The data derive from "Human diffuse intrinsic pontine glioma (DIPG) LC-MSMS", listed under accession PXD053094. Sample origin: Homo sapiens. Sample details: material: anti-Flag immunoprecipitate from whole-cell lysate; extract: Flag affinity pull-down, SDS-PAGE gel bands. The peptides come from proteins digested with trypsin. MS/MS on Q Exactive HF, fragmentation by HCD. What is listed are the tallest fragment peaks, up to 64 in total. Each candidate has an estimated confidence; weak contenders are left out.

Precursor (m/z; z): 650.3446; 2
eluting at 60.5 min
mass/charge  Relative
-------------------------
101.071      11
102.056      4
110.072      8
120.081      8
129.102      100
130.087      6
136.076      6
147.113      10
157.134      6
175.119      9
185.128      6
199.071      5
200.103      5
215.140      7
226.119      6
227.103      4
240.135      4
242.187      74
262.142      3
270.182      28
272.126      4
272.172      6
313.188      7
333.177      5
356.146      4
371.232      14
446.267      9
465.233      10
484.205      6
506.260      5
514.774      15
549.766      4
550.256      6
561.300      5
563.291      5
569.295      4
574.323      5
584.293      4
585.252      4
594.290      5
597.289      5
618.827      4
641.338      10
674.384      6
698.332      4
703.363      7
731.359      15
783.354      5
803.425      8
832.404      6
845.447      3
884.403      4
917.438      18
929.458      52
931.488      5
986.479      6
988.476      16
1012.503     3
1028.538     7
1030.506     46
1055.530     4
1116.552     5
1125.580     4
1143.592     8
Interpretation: [Carbamidomethyl]-VLTPEEQLADK, probability 0.80
Matched peaks: immonium Q 101.071, immonium E 102.056, a_1 129.102, y_1-NH3 130.087, y_1 147.113, int. LA-CO 157.134, int. LA 185.128, int. LT 215.140, int. PE 227.103, a_2 242.187, y_2 262.142, b_2 270.182, int. QLA 313.188, y_3 333.177, int. PEE 356.146, b_3 371.232, y_4 446.267, y_8^2 465.233, int. PEEQ 484.205, y_10-H2O^2 563.291, y_5 574.323, int. PEEQL 597.289, parent-H2O^2 641.338, y_6 703.363, y_7 832.404, y_8 929.458, y_9-H2O 1012.503, y_9 1030.506, y_10-H2O 1125.580, y_10 1143.592